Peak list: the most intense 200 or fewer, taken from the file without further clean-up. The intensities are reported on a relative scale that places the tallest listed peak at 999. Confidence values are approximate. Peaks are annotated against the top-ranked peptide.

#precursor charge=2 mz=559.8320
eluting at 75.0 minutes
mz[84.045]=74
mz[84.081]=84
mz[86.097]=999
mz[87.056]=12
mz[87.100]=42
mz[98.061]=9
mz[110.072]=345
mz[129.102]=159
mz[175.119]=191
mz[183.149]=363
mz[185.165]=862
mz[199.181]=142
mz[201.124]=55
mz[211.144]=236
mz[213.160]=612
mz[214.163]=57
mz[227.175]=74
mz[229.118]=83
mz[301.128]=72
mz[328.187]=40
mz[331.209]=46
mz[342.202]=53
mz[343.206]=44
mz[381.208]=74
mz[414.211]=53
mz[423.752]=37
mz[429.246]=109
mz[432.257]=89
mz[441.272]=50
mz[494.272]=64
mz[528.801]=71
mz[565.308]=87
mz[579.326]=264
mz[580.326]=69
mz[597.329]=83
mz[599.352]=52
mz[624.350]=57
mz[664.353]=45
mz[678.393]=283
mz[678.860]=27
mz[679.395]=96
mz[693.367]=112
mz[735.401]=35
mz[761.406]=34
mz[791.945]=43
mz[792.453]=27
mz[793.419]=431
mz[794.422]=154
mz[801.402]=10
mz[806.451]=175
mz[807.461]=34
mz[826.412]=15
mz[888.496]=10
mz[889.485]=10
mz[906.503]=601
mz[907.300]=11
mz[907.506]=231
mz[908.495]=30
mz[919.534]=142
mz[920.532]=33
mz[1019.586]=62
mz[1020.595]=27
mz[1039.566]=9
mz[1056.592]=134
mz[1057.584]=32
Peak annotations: 86.097 is immonium L/I; 87.100 is immonium L/I M+1; 175.119 is y1+; 185.165 is a2+; 199.181 is internal LL-CO; 201.124 is internal LD-CO; 213.160 is b2+; 214.163 is b2+ M+1; 227.175 is internal LL; 229.118 is internal LD; 328.187 is internal LDV; 331.209 is y3+; 342.202 is internal LLD; 432.257 is y4+; 441.272 is b4+; 579.326 is y5+; 580.326 is y5+ M+1; 678.393 is y6+; 679.395 is y6+ M+1; 793.419 is y7+; 794.422 is y7+ M+1; 888.496 is y8-H2O+; 889.485 is y8-NH3+; 906.503 is y8+; 907.506 is y8+ M+1; 1019.586 is y9+; 1020.595 is y9+ M+1
Shortlist:
1. VLLDVFTGVR: almost certain
Modified residues: none
Elemental formula: C52H87N13O14
Calculated mass: 1117.6495 Da
Bond coverage: 8 of 9
Residues whose order the peaks leave open: G8-V9

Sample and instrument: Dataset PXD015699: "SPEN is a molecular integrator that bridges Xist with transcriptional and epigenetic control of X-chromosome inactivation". The sample material stems from Mus musculus. Proteolytic enzyme: trypsin. The instrument in this experiment was Q Exactive HF-X; ions were fragmented by HCD.